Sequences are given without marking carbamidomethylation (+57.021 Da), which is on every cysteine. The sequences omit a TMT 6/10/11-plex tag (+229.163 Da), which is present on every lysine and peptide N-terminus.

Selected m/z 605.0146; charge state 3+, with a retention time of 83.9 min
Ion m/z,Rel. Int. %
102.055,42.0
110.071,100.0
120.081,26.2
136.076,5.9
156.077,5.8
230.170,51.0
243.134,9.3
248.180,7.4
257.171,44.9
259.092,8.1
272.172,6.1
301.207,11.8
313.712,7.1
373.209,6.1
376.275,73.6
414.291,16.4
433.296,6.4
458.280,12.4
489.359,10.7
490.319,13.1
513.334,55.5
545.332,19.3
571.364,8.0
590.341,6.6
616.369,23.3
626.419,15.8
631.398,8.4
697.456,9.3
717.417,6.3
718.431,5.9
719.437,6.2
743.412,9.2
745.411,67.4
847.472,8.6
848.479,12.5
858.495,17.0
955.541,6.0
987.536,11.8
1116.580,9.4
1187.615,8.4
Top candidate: AIMAEIEEALHK, near certain
Modifications: only the fixed ones
Elemental formula: C75[13C]8H139N17[15N]2O23S
Calculated mass: 1812.0221 Da
Mass error: -0.1 ppm
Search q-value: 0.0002
From protein: 26S proteasome non-ATPase regulatory subunit 9 (psmd9, I3K6A9)
Position in protein: 83-94
Protein's organism: Oreochromis niloticus
Precursor neutral mass: 1812.022 Da
Peaks accounted for: 110.071 -> imm H; 376.275 -> y(1); 745.411 -> b(5); 513.334 -> y(2); 230.170 -> tag ion; 257.171 -> y(2)++; 102.055 -> imm E; 616.369 -> b(4); 545.332 -> b(3); 858.495 -> b(6); 414.291 -> b(2); 626.419 -> y(3); 301.207 -> b(1); 987.536 -> b(7); 1116.580 -> b(8); 243.134 -> internal EI; 697.456 -> y(4); 1187.615 -> b(9); 259.092 -> internal EE; 313.712 -> y(3)++; 717.417 -> a(5); 955.541 -> y(6)

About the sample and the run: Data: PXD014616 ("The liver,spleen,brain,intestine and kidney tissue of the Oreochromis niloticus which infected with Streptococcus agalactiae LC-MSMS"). The sample comes from Oreochromis niloticus niloticus. Nile tilapia were infected with a virulent Streptococcus agalactiae strain (HN016) or its attenuated passage-derived strain (YM001), alongside uninfected controls, to study how the pathogen causes acute meningitis. Host tissues were analysed by TMT-labelled quantitative proteomics with high-pH peptide fractionation. Conditions of this sample: fraction: 10. Protein cleavage by trypsin. MS/MS on Q Exactive, fragmentation by HCD.